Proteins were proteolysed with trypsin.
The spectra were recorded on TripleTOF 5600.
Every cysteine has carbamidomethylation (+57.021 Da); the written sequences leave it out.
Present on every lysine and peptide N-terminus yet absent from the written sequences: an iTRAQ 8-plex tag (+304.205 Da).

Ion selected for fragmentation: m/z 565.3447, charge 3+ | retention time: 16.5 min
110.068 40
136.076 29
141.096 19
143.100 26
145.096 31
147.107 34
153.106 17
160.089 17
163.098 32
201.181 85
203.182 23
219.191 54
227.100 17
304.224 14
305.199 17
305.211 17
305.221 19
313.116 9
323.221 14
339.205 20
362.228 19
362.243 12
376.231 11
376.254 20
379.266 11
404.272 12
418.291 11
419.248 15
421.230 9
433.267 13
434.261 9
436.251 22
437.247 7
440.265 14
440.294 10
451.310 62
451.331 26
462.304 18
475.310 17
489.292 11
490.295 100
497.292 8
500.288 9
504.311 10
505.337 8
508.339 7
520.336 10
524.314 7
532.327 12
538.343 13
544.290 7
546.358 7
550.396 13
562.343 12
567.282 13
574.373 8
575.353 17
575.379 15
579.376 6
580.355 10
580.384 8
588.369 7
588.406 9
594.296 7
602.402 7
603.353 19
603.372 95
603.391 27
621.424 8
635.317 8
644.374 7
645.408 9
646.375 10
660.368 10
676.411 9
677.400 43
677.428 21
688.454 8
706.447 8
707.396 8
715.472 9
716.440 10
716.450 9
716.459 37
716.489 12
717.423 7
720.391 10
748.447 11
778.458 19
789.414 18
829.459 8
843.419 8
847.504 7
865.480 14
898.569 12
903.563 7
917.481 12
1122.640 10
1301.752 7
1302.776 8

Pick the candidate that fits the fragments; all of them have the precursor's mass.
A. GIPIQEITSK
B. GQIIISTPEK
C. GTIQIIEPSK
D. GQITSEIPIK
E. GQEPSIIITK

GQIIISTPEK, option B.

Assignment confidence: 99%
Fragment ions:
305.211 → tag ion
339.205 → y3++
362.228 → b1
451.310 → y1
462.304 → a2
490.295 → b2
562.343 → y2-H2O
575.379 → a3
580.355 → y2
603.372 → b3
660.368 → y3-NH3
677.400 → y3
688.454 → a4
716.459 → b4
778.458 → y4
847.504 → precursor++
865.480 → y5
898.569 → b6-H2O